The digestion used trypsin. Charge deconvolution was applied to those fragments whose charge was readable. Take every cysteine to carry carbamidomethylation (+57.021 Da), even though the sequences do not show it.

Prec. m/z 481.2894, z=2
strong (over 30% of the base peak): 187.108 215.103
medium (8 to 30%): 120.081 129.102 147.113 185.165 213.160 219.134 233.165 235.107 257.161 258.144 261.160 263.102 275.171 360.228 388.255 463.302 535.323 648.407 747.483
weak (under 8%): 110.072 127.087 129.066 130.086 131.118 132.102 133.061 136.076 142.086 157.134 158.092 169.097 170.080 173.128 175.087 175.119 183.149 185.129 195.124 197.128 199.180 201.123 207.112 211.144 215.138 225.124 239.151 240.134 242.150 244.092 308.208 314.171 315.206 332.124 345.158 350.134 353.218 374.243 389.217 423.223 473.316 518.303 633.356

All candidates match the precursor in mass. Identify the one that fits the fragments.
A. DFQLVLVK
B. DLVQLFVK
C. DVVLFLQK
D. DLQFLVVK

C, that is, DVVLFLQK.

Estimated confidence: confident, 99%
Ion assignments: y1 (147.113), y2 (275.171), y3 (388.255), y4 (535.323), y5 (648.407), y6 (747.483), y6(2+) (374.243), b2 (215.103), b3 (314.171), y1-H2O (129.102), y1-NH3 (130.086), y2-H2O (257.161), y2-NH3 (258.144), a2 (187.108), internal VL-CO (185.165), internal VL (213.160), internal LF-CO (233.165), internal LQ (242.150), internal LF (261.160), internal VLF (360.228), internal FLQ (389.217), internal VLFL (473.316), immonium F (120.081)